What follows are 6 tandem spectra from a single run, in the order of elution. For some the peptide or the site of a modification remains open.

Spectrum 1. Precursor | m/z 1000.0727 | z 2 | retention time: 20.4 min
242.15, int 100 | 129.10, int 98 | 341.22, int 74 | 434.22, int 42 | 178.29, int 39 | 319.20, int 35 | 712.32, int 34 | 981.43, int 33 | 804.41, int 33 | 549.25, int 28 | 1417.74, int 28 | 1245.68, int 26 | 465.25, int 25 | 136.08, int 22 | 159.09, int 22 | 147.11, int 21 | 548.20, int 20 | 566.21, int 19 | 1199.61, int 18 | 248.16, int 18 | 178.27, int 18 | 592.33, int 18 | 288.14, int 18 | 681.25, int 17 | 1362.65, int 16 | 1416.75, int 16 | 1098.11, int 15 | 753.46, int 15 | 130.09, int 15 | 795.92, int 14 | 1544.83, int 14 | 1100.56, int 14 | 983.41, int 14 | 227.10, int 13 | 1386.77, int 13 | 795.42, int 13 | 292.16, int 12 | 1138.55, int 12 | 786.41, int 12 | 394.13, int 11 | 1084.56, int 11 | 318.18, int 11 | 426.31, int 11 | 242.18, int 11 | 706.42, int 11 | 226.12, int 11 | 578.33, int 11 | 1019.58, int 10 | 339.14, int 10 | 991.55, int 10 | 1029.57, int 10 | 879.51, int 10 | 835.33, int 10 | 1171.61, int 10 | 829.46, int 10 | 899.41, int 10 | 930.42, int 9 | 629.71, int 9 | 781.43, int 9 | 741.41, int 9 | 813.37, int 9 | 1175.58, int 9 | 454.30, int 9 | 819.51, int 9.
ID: IQVIKGNPEAEIKIFGNK selected as M+1, 99%
Formula: C91H152N24O26
Calculated mass: 1997.1310 Da
Backbone bonds with an ion: 12 of 17
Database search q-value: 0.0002
Source protein: RNA helicase (Ddx43, D3Z6P9)
Protein positions: 100-117
Species: Mus musculus
Measured neutral mass: 1998.131 Da (M+1 peak)
Ions assigned:
242.15, int 100 "b2" | 129.10, int 98 "y1-H2O" | 341.22, int 74 "b3" | 434.22, int 42 "unknown" | 178.29, int 39 "unknown" | 319.20, int 35 "unknown" | 712.32, int 34 "unknown" | 981.43, int 33 "unknown" | 804.41, int 33 "unknown" | 549.25, int 28 "unknown" | 1417.74, int 28 "unknown" | 1245.68, int 26 "y11" | 465.25, int 25 "y4" | 136.08, int 22 "unknown" | 159.09, int 22 "unknown" | 147.11, int 21 "y1" | 548.20, int 20 "unknown" | 566.21, int 19 "unknown" | 1199.61, int 18 "unknown" | 248.16, int 18 "unknown" | 178.27, int 18 "unknown" | 592.33, int 18 "unknown" | 288.14, int 18 "unknown" | 681.25, int 17 "unknown" | 1362.65, int 16 "unknown" | 1416.75, int 16 "y13" | 1098.11, int 15 "unknown" | 753.46, int 15 "b7" | 130.09, int 15 "y1-NH3" | 795.92, int 14 "unknown" | 1544.83, int 14 "y14" | 1100.56, int 14 "unknown" | 983.41, int 14 "unknown" | 227.10, int 13 "unknown" | 1386.77, int 13 "unknown" | 795.42, int 13 "unknown" | 292.16, int 12 "unknown" | 1138.55, int 12 "unknown" | 786.41, int 12 "unknown" | 394.13, int 11 "unknown" | 1084.56, int 11 "unknown" | 318.18, int 11 "y3" | 426.31, int 11 "a4" | 242.18, int 11 "unknown" | 706.42, int 11 "y6" | 226.12, int 11 "unknown" | 578.33, int 11 "y5" | 1019.58, int 10 "y9" | 339.14, int 10 "unknown" | 991.55, int 10 "unknown" | 1029.57, int 10 "unknown" | 879.51, int 10 "unknown" | 835.33, int 10 "unknown" | 1171.61, int 10 "unknown" | 829.46, int 10 "y15 2+" | 899.41, int 10 "unknown" | 930.42, int 9 "unknown" | 629.71, int 9 "unknown" | 781.43, int 9 "unknown" | 741.41, int 9 "unknown" | 813.37, int 9 "unknown" | 1175.58, int 9 "unknown" | 454.30, int 9 "b4" | 819.51, int 9 "y7".

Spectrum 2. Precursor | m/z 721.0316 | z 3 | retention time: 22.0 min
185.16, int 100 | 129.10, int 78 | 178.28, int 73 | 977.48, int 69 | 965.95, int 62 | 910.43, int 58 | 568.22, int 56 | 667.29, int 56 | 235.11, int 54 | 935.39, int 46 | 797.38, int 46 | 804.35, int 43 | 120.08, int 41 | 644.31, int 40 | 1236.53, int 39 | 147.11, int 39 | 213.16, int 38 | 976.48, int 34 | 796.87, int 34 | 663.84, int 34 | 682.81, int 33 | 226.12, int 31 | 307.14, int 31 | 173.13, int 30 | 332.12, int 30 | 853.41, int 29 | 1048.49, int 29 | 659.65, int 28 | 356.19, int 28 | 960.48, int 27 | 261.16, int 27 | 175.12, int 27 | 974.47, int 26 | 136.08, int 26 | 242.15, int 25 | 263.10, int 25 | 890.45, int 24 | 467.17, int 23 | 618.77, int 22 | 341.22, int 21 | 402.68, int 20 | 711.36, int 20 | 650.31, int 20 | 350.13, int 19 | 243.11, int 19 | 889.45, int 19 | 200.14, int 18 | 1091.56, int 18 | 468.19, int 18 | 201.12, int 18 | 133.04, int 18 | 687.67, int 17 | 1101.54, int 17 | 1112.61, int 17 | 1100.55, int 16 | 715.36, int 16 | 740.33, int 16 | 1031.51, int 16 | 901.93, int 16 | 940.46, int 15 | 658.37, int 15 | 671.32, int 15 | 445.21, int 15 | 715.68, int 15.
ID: VLQNLLDKGMIMHVTC(+57.02)C(+57.02)K selected as M+1, 99%
Formula: C91H158N26O26S4
Calculated mass: 2159.0723 Da
Backbone bonds with an ion: 16 of 17
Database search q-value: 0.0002
Measured neutral mass: 2160.073 Da (M+1 peak)
Ions assigned:
185.16, int 100 "a2" | 129.10, int 78 "y1-H2O" | 178.28, int 73 "unknown" | 977.48, int 69 "unknown" | 965.95, int 62 "y16-NH3 2+" | 910.43, int 58 "y15 2+" | 568.22, int 56 "y4" | 667.29, int 56 "y5" | 235.11, int 54 "unknown" | 935.39, int 46 "y7" | 797.38, int 46 "unknown" | 804.35, int 43 "y6" | 120.08, int 41 "unknown" | 644.31, int 40 "unknown" | 1236.53, int 39 "y10" | 147.11, int 39 "y1" | 213.16, int 38 "b2" | 976.48, int 34 "unknown" | 796.87, int 34 "y13 2+" | 663.84, int 34 "unknown" | 682.81, int 33 "y11 2+" | 226.12, int 31 "unknown" | 307.14, int 31 "y2" | 173.13, int 30 "internal VT-CO" | 332.12, int 30 "unknown" | 853.41, int 29 "y14 2+" | 1048.49, int 29 "unknown" | 659.65, int 28 "unknown" | 356.19, int 28 "internal LQN" | 960.48, int 27 "unknown" | 261.16, int 27 "unknown" | 175.12, int 27 "unknown" | 974.47, int 26 "y16 2+" | 136.08, int 26 "unknown" | 242.15, int 25 "internal LQ" | 263.10, int 25 "unknown" | 890.45, int 24 "unknown" | 467.17, int 23 "y3" | 618.77, int 22 "y10 2+" | 341.22, int 21 "b3" | 402.68, int 20 "y6 2+" | 711.36, int 20 "unknown" | 650.31, int 20 "unknown" | 350.13, int 19 "unknown" | 243.11, int 19 "internal QN" | 889.45, int 19 "unknown" | 200.14, int 18 "unknown" | 1091.56, int 18 "unknown" | 468.19, int 18 "y7 2+" | 201.12, int 18 "internal VT" | 133.04, int 18 "imm(C(cam))" | 687.67, int 17 "y17 3+" | 1101.54, int 17 "unknown" | 1112.61, int 17 "b10" | 1100.55, int 16 "unknown" | 715.36, int 16 "unknown" | 740.33, int 16 "y12 2+" | 1031.51, int 16 "unknown" | 901.93, int 16 "y15-NH3 2+" | 940.46, int 15 "unknown" | 658.37, int 15 "unknown" | 671.32, int 15 "unknown" | 445.21, int 15 "unknown" | 715.68, int 15 "unknown".

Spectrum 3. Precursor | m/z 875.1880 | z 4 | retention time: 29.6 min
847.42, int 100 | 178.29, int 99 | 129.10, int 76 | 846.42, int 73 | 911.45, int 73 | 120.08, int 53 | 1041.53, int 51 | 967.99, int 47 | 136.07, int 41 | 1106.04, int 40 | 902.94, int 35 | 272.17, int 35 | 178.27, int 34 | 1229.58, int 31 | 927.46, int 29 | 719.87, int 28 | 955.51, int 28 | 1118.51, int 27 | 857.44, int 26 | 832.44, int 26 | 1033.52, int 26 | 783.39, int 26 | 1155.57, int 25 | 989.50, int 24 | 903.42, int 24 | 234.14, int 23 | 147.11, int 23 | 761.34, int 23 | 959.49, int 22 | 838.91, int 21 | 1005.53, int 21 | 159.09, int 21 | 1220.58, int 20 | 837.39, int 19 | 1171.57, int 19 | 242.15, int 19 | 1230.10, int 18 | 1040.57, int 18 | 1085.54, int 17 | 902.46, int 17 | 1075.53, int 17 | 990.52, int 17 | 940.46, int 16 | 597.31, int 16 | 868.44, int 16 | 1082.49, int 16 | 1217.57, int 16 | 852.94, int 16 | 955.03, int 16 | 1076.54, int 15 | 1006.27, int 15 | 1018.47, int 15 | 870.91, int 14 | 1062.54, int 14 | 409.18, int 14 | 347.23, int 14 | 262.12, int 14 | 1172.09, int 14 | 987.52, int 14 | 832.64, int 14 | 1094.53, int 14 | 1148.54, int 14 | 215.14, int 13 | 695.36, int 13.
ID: LKNEIEEALDMEFLQQQADRGDLNVSYLSK selected as M+1, 90%
Formula: C151H242N40O53S
Calculated mass: 3495.7192 Da
Backbone bonds with an ion: 14 of 29
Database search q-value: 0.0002
Source protein: T-complex protein 11 (Tcp11, Q01755)
Protein positions: 196-225
Species: Mus musculus
Measured neutral mass: 3496.723 Da (M+1 peak)
Ions assigned:
847.42, int 100 "y15 2+" | 178.29, int 99 "unknown" | 129.10, int 76 "y1-H2O" | 846.42, int 73 "unknown" | 911.45, int 73 "y16 2+" | 120.08, int 53 "imm(F)" | 1041.53, int 51 "y18 2+" | 967.99, int 47 "y17 2+" | 136.07, int 41 "imm(Y)" | 1106.04, int 40 "y19 2+" | 902.94, int 35 "y16-NH3 2+" | 272.17, int 35 "unknown" | 178.27, int 34 "unknown" | 1229.58, int 31 "unknown" | 927.46, int 29 "b8" | 719.87, int 28 "unknown" | 955.51, int 28 "unknown" | 1118.51, int 27 "unknown" | 857.44, int 26 "y22 3+" | 832.44, int 26 "unknown" | 1033.52, int 26 "unknown" | 783.39, int 26 "y14 2+" | 1155.57, int 25 "b10" | 989.50, int 24 "unknown" | 903.42, int 24 "unknown" | 234.14, int 23 "y2" | 147.11, int 23 "y1" | 761.34, int 23 "unknown" | 959.49, int 22 "y17-NH3 2+" | 838.91, int 21 "y15-NH3 2+" | 1005.53, int 21 "unknown" | 159.09, int 21 "unknown" | 1220.58, int 20 "y21-NH3 2+" | 837.39, int 19 "unknown" | 1171.57, int 19 "y20 2+" | 242.15, int 19 "internal LQ" | 1230.10, int 18 "b21 2+" | 1040.57, int 18 "b9" | 1085.54, int 17 "unknown" | 902.46, int 17 "b15 2+" | 1075.53, int 17 "unknown" | 990.52, int 17 "unknown" | 940.46, int 16 "unknown" | 597.31, int 16 "y5" | 868.44, int 16 "unknown" | 1082.49, int 16 "unknown" | 1217.57, int 16 "unknown" | 852.94, int 16 "unknown" | 955.03, int 16 "unknown" | 1076.54, int 15 "unknown" | 1006.27, int 15 "unknown" | 1018.47, int 15 "unknown" | 870.91, int 14 "unknown" | 1062.54, int 14 "unknown" | 409.18, int 14 "unknown" | 347.23, int 14 "y3" | 262.12, int 14 "unknown" | 1172.09, int 14 "unknown" | 987.52, int 14 "unknown" | 832.64, int 14 "unknown" | 1094.53, int 14 "unknown" | 1148.54, int 14 "unknown" | 215.14, int 13 "unknown" | 695.36, int 13 "unknown".

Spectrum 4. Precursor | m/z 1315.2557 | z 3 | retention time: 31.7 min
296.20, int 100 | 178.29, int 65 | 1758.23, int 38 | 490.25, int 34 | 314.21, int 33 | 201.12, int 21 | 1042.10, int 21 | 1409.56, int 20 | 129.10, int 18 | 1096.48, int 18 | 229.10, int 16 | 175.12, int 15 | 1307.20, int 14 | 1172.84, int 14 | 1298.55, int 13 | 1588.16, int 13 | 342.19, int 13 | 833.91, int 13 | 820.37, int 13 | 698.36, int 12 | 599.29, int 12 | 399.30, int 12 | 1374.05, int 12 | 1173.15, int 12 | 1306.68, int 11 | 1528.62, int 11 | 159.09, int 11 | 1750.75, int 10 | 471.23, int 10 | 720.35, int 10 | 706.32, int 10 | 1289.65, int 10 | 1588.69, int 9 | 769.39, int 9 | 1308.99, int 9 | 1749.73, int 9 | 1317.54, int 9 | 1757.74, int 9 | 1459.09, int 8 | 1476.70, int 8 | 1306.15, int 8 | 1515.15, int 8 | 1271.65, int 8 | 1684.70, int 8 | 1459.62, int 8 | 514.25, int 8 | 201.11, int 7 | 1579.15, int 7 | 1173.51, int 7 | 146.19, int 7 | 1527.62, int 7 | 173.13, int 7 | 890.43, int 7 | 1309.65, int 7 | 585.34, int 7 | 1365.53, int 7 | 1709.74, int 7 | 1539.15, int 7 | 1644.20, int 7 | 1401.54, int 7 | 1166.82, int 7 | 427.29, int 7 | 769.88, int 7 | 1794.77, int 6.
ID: LSILPMLEQVAN(+0.98)SGSC(+57.02)HYQEGVNDSDFENSEPMSR selected as M+2, 40%; or LSILPMLEQVANSGSC(+57.02)HYQEGVN(+0.98)DSDFENSEPMSR selected as M+2, 35%; or LSILPMLEQVANSGSC(+57.02)HYQ(+0.98)EGVNDSDFENSEPMSR selected as M+2, 15%
Source protein: Synaptonemal complex protein 1 (Sycp1, Q62209)
Protein positions: 67-101
Species: Mus musculus
Measured neutral mass: 3942.745 Da (M+2 peak)
Ions assigned (first sequence):
296.20, int 100 "b3-H2O" | 178.29, int 65 "unknown" | 1758.23, int 38 "y31 2+" | 490.25, int 34 "y4" | 314.21, int 33 "b3" | 201.12, int 21 "b2" | 1042.10, int 21 "unknown" | 1409.56, int 20 "y25 2+" | 129.10, int 18 "unknown" | 1096.48, int 18 "y9" | 229.10, int 16 "internal PM" | 175.12, int 15 "y1" | 1307.20, int 14 "unknown" | 1172.84, int 14 "unknown" | 1298.55, int 13 "y11" | 1588.16, int 13 "unknown" | 342.19, int 13 "internal LPM" | 833.91, int 13 "unknown" | 820.37, int 13 "y7" | 698.36, int 12 "internal PMLEQV" | 599.29, int 12 "internal PMLEQ" | 399.30, int 12 "a4" | 1374.05, int 12 "y24 2+" | 1173.15, int 12 "unknown" | 1306.68, int 11 "unknown" | 1528.62, int 11 "y13 isotope" | 159.09, int 11 "unknown" | 1750.75, int 10 "unknown" | 471.23, int 10 "internal PMLE" | 720.35, int 10 "unknown" | 706.32, int 10 "y6" | 1289.65, int 10 "unknown" | 1588.69, int 9 "unknown" | 769.39, int 9 "unknown" | 1308.99, int 9 "unknown" | 1749.73, int 9 "y31-NH3 2+" | 1317.54, int 9 "unknown" | 1757.74, int 9 "unknown" | 1459.09, int 8 "y26 2+" | 1476.70, int 8 "unknown" | 1306.15, int 8 "unknown" | 1515.15, int 8 "unknown" | 1271.65, int 8 "unknown" | 1684.70, int 8 "unknown" | 1459.62, int 8 "unknown" | 514.25, int 8 "unknown" | 201.11, int 7 "internal PM-CO" | 1579.15, int 7 "y28-NH3 2+" | 1173.51, int 7 "unknown" | 146.19, int 7 "unknown" | 1527.62, int 7 "y13" | 173.13, int 7 "a2" | 890.43, int 7 "unknown" | 1309.65, int 7 "unknown" | 585.34, int 7 "unknown" | 1365.53, int 7 "y24-NH3 2+" | 1709.74, int 7 "unknown" | 1539.15, int 7 "unknown" | 1644.20, int 7 "y29 2+" | 1401.54, int 7 "unknown" | 1166.82, int 7 "unknown" | 427.29, int 7 "b4" | 769.88, int 7 "unknown" | 1794.77, int 6 "unknown".

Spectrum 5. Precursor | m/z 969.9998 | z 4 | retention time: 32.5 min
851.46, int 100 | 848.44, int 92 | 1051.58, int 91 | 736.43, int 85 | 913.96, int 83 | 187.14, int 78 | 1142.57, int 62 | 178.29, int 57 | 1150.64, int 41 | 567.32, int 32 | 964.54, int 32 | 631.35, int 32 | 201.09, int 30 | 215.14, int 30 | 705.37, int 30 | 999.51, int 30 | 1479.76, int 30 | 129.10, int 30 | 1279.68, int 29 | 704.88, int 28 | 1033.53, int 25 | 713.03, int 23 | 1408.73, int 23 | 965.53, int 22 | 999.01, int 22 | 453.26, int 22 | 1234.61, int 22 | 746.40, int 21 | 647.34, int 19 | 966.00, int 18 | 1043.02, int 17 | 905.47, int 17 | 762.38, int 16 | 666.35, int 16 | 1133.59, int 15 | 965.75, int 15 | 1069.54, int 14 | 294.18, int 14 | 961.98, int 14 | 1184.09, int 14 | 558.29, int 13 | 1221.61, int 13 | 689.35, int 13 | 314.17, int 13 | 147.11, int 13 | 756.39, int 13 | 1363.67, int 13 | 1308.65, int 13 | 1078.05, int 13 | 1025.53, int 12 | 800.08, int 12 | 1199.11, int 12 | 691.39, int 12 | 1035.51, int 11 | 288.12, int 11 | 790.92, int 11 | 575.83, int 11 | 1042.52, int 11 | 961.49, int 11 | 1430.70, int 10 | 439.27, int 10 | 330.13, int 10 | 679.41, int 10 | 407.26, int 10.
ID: TIGTKPVAHIDQFTADMLGSAELAEEVSLN(+0.98)GSGKLFK selected as M+1, 90%
Formula: C171H275N43O57S
Calculated mass: 3874.9663 Da
Backbone bonds with an ion: 26 of 36
Source protein: T-complex protein 1 subunit delta (Cct4, P80315)
Protein positions: 339-375
Species: Mus musculus
Measured neutral mass: 3875.970 Da (M+1 peak)
Ions assigned:
851.46, int 100 "y8" | 848.44, int 92 "b16 2+" | 1051.58, int 91 "y10" | 736.43, int 85 "y7" | 913.96, int 83 "b17 2+" | 187.14, int 78 "a2" | 1142.57, int 62 "b22 2+" | 178.29, int 57 "unknown" | 1150.64, int 41 "y11" | 567.32, int 32 "b11 2+" | 964.54, int 32 "y9" | 631.35, int 32 "b12 2+" | 201.09, int 30 "internal AE" | 215.14, int 30 "b2" | 705.37, int 30 "unknown" | 999.51, int 30 "b19 2+ isotope" | 1479.76, int 30 "y14" | 129.10, int 30 "y1-H2O" | 1279.68, int 29 "y12" | 704.88, int 28 "b13 2+" | 1033.53, int 25 "b20-H2O 2+" | 713.03, int 23 "unknown" | 1408.73, int 23 "b13" | 965.53, int 22 "unknown" | 999.01, int 22 "b19 2+" | 453.26, int 22 "b9 2+" | 1234.61, int 22 "b24 2+" | 746.40, int 21 "b14-H2O 2+" | 647.34, int 19 "b18 3+" | 966.00, int 18 "unknown" | 1043.02, int 17 "b20 2+ isotope" | 905.47, int 17 "unknown" | 762.38, int 16 "unknown" | 666.35, int 16 "b19 3+" | 1133.59, int 15 "unknown" | 965.75, int 15 "unknown" | 1069.54, int 14 "b21-NH3 2+" | 294.18, int 14 "y2" | 961.98, int 14 "b18-NH3 2+" | 1184.09, int 14 "y23 2+" | 558.29, int 13 "unknown" | 1221.61, int 13 "unknown" | 689.35, int 13 "unknown" | 314.17, int 13 "internal AEL" | 147.11, int 13 "y1" | 756.39, int 13 "unknown" | 1363.67, int 13 "b26 2+" | 1308.65, int 13 "unknown" | 1078.05, int 13 "b21 2+" | 1025.53, int 12 "y20 2+" | 800.08, int 12 "unknown" | 1199.11, int 12 "b23 2+" | 691.39, int 12 "unknown" | 1035.51, int 11 "unknown" | 288.12, int 11 "internal TAD" | 790.92, int 11 "b15 2+" | 575.83, int 11 "y11 2+" | 1042.52, int 11 "b20 2+" | 961.49, int 11 "b18-H2O 2+" | 1430.70, int 10 "unknown" | 439.27, int 10 "unknown" | 330.13, int 10 "internal AEE" | 679.41, int 10 "y6" | 407.26, int 10 "y3".

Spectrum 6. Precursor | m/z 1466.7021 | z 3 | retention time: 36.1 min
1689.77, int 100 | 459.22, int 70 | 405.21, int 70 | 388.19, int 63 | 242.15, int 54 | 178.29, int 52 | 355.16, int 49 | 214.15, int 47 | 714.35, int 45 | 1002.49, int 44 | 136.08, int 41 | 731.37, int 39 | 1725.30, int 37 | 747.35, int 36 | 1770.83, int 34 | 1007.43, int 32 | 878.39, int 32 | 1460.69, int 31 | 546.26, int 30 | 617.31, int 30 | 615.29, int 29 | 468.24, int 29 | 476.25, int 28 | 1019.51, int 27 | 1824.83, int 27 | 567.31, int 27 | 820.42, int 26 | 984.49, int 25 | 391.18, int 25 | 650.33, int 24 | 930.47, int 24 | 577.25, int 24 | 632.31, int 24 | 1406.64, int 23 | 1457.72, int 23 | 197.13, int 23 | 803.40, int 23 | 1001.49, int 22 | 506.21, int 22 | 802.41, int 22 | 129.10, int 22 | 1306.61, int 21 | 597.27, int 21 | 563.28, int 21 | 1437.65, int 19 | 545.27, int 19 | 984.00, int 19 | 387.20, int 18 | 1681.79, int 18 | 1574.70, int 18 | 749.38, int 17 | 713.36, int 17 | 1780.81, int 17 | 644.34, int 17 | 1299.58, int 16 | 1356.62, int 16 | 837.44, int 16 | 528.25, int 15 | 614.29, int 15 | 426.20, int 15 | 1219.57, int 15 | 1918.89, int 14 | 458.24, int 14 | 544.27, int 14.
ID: QLYASSVAQAPEQIVTLYEDEQYPVHMSLVEMGLADKDE selected as M+1, 99%
Formula: C193H298N46O67S2
Calculated mass: 4396.0767 Da
Backbone bonds with an ion: 21 of 38
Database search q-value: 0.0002
Source protein: RING finger protein 17 (Rnf17, Q99MV7)
Protein positions: 1602-1640
Species: Mus musculus
Measured neutral mass: 4397.084 Da (M+1 peak)
Ions assigned:
1689.77, int 100 "y29 2+" | 459.22, int 70 "b4-NH3" | 405.21, int 70 "b3" | 388.19, int 63 "b3-NH3" | 242.15, int 54 "b2" | 178.29, int 52 "unknown" | 355.16, int 49 "internal PEQ" | 214.15, int 47 "a2" | 714.35, int 45 "unknown" | 1002.49, int 44 "b10-NH3" | 136.08, int 41 "imm(Y)" | 731.37, int 39 "b7-H2O" | 1725.30, int 37 "y30 2+" | 747.35, int 36 "y7" | 1770.83, int 34 "y16" | 1007.43, int 32 "y9" | 878.39, int 32 "y8" | 1460.69, int 31 "prec-NH3 3+" | 546.26, int 30 "b5-NH3" | 617.31, int 30 "unknown" | 615.29, int 29 "unknown" | 468.24, int 29 "internal PEQI" | 476.25, int 28 "b4" | 1019.51, int 27 "b10" | 1824.83, int 27 "y32 2+" | 567.31, int 27 "internal PEQIV" | 820.42, int 26 "b8" | 984.49, int 25 "unknown" | 391.18, int 25 "y3" | 650.33, int 24 "unknown" | 930.47, int 24 "b9-H2O" | 577.25, int 24 "y5" | 632.31, int 24 "b6-H2O" | 1406.64, int 23 "y24 2+" | 1457.72, int 23 "unknown" | 197.13, int 23 "internal PV" | 803.40, int 23 "b8-NH3" | 1001.49, int 22 "b10-H2O" | 506.21, int 22 "y4" | 802.41, int 22 "b8-H2O" | 129.10, int 22 "unknown" | 1306.61, int 21 "y12" | 597.27, int 21 "unknown" | 563.28, int 21 "b5" | 1437.65, int 19 "y13" | 545.27, int 19 "b5-H2O" | 984.00, int 19 "unknown" | 387.20, int 18 "b3-H2O" | 1681.79, int 18 "unknown" | 1574.70, int 18 "y14" | 749.38, int 17 "b7" | 713.36, int 17 "unknown" | 1780.81, int 17 "y31-NH3 2+" | 644.34, int 17 "unknown" | 1299.58, int 16 "y22 2+" | 1356.62, int 16 "b13-NH3" | 837.44, int 16 "unknown" | 528.25, int 15 "unknown" | 614.29, int 15 "unknown" | 426.20, int 15 "internal QAPE" | 1219.57, int 15 "y11" | 1918.89, int 14 "unknown" | 458.24, int 14 "b4-H2O" | 544.27, int 14 "unknown".

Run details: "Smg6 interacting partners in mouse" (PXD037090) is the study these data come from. This sample is of Mus musculus origin. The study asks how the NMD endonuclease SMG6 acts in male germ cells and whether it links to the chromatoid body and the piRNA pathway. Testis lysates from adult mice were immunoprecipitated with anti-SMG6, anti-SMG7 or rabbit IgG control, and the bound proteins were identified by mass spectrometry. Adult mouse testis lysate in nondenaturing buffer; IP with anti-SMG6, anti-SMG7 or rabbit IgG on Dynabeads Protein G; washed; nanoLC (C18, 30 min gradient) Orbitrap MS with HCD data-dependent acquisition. The sample: material: chromatoid body from testis; genotype: control (Smg6 floxed, Ngn3-Cre negative); extract: DDX4 immunoprecipitation (chromatoid body isolation). Cleavage enzyme: trypsin. Fragmentation: HCD; instrument: LTQ Orbitrap Elite.